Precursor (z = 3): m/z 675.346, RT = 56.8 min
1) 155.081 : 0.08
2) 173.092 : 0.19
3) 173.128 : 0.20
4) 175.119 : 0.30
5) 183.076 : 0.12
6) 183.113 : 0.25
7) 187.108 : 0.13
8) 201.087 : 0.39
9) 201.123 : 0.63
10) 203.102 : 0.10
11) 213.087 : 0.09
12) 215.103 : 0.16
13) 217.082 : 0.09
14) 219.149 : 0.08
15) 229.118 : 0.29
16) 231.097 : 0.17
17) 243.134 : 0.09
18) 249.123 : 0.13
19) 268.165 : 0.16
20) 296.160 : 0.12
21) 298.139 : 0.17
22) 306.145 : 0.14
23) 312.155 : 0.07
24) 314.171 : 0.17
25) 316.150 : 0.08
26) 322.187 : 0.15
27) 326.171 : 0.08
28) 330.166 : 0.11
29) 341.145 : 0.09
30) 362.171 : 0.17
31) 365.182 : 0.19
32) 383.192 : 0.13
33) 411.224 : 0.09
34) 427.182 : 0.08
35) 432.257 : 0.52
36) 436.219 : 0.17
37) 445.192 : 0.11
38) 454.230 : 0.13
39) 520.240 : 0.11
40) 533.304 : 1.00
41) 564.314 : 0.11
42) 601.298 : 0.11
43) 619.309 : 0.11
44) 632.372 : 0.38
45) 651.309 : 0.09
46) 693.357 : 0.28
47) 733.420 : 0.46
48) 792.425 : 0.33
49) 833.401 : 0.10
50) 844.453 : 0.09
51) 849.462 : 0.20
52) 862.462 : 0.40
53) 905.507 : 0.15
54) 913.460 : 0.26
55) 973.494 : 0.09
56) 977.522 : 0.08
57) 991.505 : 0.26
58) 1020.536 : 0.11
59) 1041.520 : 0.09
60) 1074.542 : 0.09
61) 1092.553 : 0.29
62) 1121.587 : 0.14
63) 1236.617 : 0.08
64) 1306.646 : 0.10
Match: EAISAFVDVTQ(+0.98)ETVTGTVR, very strong
Mods: deamidation on Q11 | Chemical formula: C87H142N22O33 | Theoretical neutral mass: 2023.0110 Da | Share of listed intensity explained: 68% | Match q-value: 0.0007 | Protein match: Argininosuccinate synthase (argG, A3DBU1) | Species: Acetivibrio thermocellus | Precursor neutral mass: 2023.016 Da | Residues the ladder does not order: E1-A2, S4-F6, G16-V18
Peak assignments:
mz,ion
173.092,a2
173.128,int. IS-CO
175.119,y1
183.076,b2-H2O
183.113,int. IS-H2O
187.108,int. VD-CO
201.087,b2
201.123,int. IS
203.102,int. TQ(+0.98)-CO
213.087,int. TQ(+0.98)-H2O
215.103,int. VD
231.097,int. TQ(+0.98)
296.160,b3-H2O
298.139,int. DVT-H2O
306.145,int. SAF
312.155,int. VTQ(+0.98)-H2O
314.171,b3
316.150,int. DVT
330.166,int. VTQ(+0.98)
362.171,int. FVD
383.192,b4-H2O
432.257,y4
445.192,int. DVTQ(+0.98)
454.230,b5-H2O
533.304,y5
601.298,b6-H2O
619.309,b6
632.372,y6
733.420,y7
833.401,b8
844.453,y8-H2O
862.462,y8
973.494,y9-H2O
991.505,y9
1074.542,y10-H2O
1092.553,y10
1306.646,y12

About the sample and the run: Cells separated from substrate by centrifugation, bead-beating lysis, SDS-PAGE with each lane cut into 16 slices, in-gel trypsin digestion, C18 desalting; nanoLC-MS/MS on Q Exactive, 90 min gradient, data-dependent top-10, label-free quantification. The sample: organism: SEM1b microbial consortium (Ruminiclostridium thermocellum, Coprothermobacter proteolyticus, Methanothermobacter thermautotrophicus and others); material: cells from culture; medium: spruce cellulose medium; time: 23 h. The digesting enzyme was trypsin. The instrument in this experiment was Q Exactive; ions were fragmented by HCD.